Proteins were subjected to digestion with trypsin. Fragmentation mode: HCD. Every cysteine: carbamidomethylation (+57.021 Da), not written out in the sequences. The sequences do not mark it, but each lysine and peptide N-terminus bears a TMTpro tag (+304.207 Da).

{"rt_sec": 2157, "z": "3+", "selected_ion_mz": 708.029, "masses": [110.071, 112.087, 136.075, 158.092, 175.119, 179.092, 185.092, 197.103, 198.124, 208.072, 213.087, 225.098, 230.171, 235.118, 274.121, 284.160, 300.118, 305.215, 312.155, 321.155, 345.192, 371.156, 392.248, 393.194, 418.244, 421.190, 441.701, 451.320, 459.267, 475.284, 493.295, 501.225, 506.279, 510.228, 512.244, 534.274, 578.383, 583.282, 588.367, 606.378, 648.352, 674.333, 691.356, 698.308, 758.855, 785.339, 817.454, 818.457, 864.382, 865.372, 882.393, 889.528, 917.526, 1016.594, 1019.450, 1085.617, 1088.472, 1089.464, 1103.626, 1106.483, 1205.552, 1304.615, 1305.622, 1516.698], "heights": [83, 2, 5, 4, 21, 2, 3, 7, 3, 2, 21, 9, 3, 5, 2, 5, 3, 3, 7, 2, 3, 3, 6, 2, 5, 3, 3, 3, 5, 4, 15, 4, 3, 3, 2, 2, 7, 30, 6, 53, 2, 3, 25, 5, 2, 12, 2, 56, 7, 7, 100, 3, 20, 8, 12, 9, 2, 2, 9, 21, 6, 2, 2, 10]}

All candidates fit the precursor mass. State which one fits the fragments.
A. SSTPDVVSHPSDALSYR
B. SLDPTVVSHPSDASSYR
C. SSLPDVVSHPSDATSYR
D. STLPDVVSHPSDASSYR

The answer is D. How many b and y ions does each candidate match? 2 for A, 17 for B, 2 for C and 21 for D.

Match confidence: confident
What each peak is:
110.07  imm. H
112.09  imm. R-NH3
136.08  imm. Y
158.09  y1-NH3
175.12  y1
185.09  int. PS
197.10  int. SH-CO
213.09  int. PD
225.10  int. SH
235.12  int. HP
300.12  int. PSD
305.22  intact tag
312.16  int. PDV
321.16  y2-NH3
371.16  int. PSDA
392.25  b1
441.70  y8++
475.28  b2-H2O
493.30  b2
501.23  y9-H2O++
510.23  y9++
512.24  y4
578.38  a3
583.28  y5
588.37  b3-H2O
606.38  b3
698.31  y6
758.86  y14++
785.34  y7
818.46  b5
864.38  y8-H2O
865.37  y8-NH3
882.39  y8
889.53  a6
917.53  b6
1016.59  b7
1019.45  y9
1085.62  b8-H2O
1088.47  y10-H2O
1089.46  y10-NH3
1103.63  b8
1106.48  y10
1205.55  y11
1304.62  y12
1305.62  y12 M+1
1516.70  y14